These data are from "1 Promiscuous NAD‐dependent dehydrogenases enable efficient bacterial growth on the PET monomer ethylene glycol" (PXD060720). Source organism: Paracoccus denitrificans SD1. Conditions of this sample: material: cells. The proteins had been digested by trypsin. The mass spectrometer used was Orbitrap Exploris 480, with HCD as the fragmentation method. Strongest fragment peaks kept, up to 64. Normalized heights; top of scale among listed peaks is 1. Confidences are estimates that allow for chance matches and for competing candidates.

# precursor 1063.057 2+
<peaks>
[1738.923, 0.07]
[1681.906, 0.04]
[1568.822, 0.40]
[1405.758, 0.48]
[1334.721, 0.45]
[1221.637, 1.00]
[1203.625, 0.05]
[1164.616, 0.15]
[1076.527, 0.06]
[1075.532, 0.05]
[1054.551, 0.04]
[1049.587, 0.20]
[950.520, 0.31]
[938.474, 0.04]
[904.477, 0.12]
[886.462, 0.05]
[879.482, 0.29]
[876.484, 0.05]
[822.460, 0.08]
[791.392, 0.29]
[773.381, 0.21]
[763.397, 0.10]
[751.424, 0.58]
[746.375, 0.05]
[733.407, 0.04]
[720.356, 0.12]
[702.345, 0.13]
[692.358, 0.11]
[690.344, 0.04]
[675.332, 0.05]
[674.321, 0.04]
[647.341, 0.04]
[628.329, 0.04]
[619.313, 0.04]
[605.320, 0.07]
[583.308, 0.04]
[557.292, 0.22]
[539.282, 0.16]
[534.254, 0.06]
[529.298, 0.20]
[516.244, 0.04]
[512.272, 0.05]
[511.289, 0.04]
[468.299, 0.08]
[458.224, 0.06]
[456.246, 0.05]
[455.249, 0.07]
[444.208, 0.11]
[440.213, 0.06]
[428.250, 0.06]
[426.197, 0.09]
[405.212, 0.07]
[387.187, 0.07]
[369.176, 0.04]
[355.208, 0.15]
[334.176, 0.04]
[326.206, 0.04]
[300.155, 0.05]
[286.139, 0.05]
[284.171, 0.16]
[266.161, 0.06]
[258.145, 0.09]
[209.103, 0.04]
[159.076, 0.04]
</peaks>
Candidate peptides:
#1 TGVEGLYAIGDVAGAPWLAHK: 0.99
Modified residues: none
Formula: C98H149N25O28
Theoretical neutral mass: 2124.1004 Da
Cleavages seen: 16 of 20
Protein match: Dihydrolipoyl dehydrogenase (Pden_0611, A1AZM9)
Protein positions: 299-319
Neutral mass: 2124.099 Da
Residues whose order the peaks leave open: T1-G2, P16-L18, H20-K21
Assigned peaks:
ion	m/z
y12	1221.637
y6	751.424
y14	1405.758
y13	1334.721
y15	1568.822
y9	950.520
b8	791.392
y8	879.482
b6	557.292
b8-H2O	773.381
y10	1049.587
a6	529.298
y2	284.171
b6-H2O	539.282
y3	355.208
y11	1164.616
b7-H2O	702.345
b7	720.356
b9	904.477
a7	692.358
b5	444.208
a8	763.397
b3	258.145
b5-H2O	426.197
y7	822.460
b4	387.187
y17	1738.923
int. GLYA	405.212
int. PWLAH	605.320
b11	1076.527
y2-H2O	266.161
y12-H2O	1203.625
int. GVE	286.139
b9-H2O	886.462
a9	876.484
int. EGL	300.155
int. GLY	334.176
int. AH	209.103
prec-NH3^2	1054.551
y16	1681.906
b4-H2O	369.176
b2	159.076